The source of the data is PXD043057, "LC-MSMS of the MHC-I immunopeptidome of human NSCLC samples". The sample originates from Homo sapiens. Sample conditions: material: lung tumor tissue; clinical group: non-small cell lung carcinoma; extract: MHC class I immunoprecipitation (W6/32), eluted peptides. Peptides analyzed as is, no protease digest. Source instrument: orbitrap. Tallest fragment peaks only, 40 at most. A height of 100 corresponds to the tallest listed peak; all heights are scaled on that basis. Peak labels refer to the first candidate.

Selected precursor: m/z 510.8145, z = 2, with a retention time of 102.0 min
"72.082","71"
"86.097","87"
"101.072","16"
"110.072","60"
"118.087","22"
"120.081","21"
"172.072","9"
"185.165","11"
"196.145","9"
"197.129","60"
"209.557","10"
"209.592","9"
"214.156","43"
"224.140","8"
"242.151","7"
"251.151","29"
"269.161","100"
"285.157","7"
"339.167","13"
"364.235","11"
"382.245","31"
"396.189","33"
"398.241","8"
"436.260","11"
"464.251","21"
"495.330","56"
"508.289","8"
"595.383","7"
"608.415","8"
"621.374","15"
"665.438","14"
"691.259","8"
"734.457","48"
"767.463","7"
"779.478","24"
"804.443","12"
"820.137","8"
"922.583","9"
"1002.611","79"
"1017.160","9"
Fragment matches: 269.161 [y2]; 382.245 [y3]; 495.330 [y4]; 608.415 [y5]; 665.438 [y6]; 779.478 [y7]; 242.151 [b2]; 251.151 [y2-H2O]; 364.235 [y3-H2O]; 224.140 [b2-H2O]; 339.167 [b3-NH3]; 396.189 [b4-NH3]; 508.289 [b5-H2O]; 621.374 [b6-H2O]; 734.457 [b7-H2O]; 436.260 [b8-H2O^2+]; 101.072 [a1]; 214.156 [a2]; 172.072 [int(NG)]; 285.157 [int(LNG)]; 398.241 [int(LNGI)]; 86.097 [immonium L/I]; 110.072 [immonium H]
Potential peptides: {"QLNGILLHL": "very high, 99%"}
Modifications: none
Mass error: +1.6 ppm
Matched intensity: 63%
Bonds covered: 6 of 8
From protein: Keratin, type I cytoskeletal 18 (KRT18, P05783)
Position in protein: 337-345
Observed mass: 1019.614 Da
Order not shown by the fragments: Q1-L2, H8-L9